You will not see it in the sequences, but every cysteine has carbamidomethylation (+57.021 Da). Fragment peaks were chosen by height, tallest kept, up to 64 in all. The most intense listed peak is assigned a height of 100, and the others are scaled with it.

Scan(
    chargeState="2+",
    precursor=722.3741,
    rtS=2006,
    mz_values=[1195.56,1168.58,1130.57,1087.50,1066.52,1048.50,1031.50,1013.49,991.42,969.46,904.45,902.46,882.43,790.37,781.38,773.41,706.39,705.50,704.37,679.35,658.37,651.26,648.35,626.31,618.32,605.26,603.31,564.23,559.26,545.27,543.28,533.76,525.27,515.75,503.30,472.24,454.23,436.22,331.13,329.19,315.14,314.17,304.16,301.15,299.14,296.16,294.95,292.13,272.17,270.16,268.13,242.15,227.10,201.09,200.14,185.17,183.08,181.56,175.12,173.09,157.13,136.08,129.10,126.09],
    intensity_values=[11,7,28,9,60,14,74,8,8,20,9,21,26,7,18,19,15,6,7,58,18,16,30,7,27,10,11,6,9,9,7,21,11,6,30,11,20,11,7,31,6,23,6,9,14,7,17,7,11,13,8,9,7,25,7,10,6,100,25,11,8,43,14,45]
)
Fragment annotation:
ion	m/z
y1	175.12
y2	304.16
y4	603.31
y5	773.41
y6	902.46
y7	1031.50
y8	1130.57
b2	201.09
b3	314.17
y7-18	1013.49
b2-18	183.08
b3-18	296.16
b10-18^2	626.31
a2	173.09
Imm-K(ac)-17	126.09
Likeliest peptide: EALVEEK(+42.01)EK(+42.01)ER
Estimated probability: 0.90
Elemental formula: C61H102N16O24 | Monoisotopic mass: 1442.7253 Da | Share of listed intensity explained: 27% | Bonds covered: 8 of 10 | Protein: Uncharacterized protein YMR124W (YMR124W, P39523) | Location: 517-527

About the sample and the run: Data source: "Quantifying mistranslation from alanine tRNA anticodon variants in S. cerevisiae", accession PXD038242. The material is from Saccharomyces cerevisiae. Proteins were proteolysed with trypsin. Acquired on Orbitrap Eclipse with HCD.